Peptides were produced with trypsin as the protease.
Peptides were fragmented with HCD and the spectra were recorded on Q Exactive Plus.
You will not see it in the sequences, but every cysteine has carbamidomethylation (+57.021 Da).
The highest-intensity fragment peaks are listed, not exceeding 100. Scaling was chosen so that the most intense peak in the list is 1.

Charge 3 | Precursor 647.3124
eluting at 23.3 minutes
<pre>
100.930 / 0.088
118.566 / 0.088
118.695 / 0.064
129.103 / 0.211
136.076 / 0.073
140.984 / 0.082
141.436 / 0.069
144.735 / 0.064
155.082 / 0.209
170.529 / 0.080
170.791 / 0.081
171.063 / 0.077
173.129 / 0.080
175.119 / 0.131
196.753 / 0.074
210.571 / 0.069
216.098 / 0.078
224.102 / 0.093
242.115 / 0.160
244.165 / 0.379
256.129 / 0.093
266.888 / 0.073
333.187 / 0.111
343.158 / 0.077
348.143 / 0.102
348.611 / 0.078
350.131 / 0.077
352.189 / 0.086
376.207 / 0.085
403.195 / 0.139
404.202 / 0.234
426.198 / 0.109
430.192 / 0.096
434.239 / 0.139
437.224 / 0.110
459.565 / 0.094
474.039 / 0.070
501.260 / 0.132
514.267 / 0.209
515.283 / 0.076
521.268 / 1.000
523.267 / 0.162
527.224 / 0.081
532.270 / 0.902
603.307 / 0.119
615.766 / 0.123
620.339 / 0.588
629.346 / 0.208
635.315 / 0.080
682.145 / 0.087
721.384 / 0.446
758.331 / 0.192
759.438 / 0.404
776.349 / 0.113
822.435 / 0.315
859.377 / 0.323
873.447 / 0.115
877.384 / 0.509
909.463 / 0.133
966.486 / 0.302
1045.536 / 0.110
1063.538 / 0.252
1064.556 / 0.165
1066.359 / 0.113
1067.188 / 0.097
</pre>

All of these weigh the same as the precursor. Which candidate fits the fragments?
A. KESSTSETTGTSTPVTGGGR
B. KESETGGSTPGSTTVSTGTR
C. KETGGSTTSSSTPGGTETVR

Final answer: B, KESETGGSTPGSTTVSTGTR.

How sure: 99%
Peak identities:
y1	175.12
y3	333.19
y4	434.24
y5	521.27
y6	620.34
y7	721.38
y8	822.44
y9	909.46
y10	966.49
y11	1063.54
y11++	532.27
b8	776.35
b9	877.38
y6-NH3	603.31
y7-H2O++	352.19
y11-H2O	1045.54
y11-H2O++	523.27
b8-H2O	758.33
b9-H2O	859.38
b9-H2O++	430.19
internal PG	155.08
internal TGG	216.10
internal PGS-H2O	224.10
internal PGS	242.12
internal TPG	256.13